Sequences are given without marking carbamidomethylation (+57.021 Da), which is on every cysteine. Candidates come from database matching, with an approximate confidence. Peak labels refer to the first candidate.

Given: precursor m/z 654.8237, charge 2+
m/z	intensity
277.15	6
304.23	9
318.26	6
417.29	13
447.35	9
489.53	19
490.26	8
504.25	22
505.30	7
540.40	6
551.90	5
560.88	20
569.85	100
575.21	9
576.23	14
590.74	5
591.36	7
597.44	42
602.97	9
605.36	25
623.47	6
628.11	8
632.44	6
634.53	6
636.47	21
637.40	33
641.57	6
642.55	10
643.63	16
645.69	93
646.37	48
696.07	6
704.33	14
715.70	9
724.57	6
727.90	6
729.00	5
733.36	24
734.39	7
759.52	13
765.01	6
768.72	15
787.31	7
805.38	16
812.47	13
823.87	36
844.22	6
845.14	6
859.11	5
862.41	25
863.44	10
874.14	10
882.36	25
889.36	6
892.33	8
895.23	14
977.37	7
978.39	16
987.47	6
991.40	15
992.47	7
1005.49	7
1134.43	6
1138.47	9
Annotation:
304.23: y2
318.26: b3
417.29: y3
447.35: b4
504.25: y4
505.30: y4 13C
560.88: y9-H2O^2
569.85: y9^2
576.23: b5
605.36: y5
645.69: precursor-H2O^2
704.33: b6
733.36: y6
734.39: y6 13C
787.31: b7-H2O
805.38: b7
862.41: y7
863.44: y7 13C
892.33: b8
987.47: b9-H2O
991.40: y8
992.47: y8 13C
1005.49: b9
1134.43: b10
1138.47: y9
Interpretation: GIFEEQTSLER
Estimated probability: 99%
Other candidates: none in contention
Modifications: none
Chemical formula: C56H89N15O21
Calculated monoisotopic mass: 1307.6357 Da
Precursor error: -2.2 ppm
Explained intensity: 50%
Bonds covered: 9 of 10
Measured neutral mass: 1307.633 Da
Order not fixed by the main ion series: G1-I2

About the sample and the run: The sample comes from Magallana gigas. Sample conditions: material: gill mitochondria; extract: phosphoprotein-enriched mitochondrial proteins. The digesting enzyme was trypsin. Fragments were measured at unit resolution, so match them within 0.5 m/z.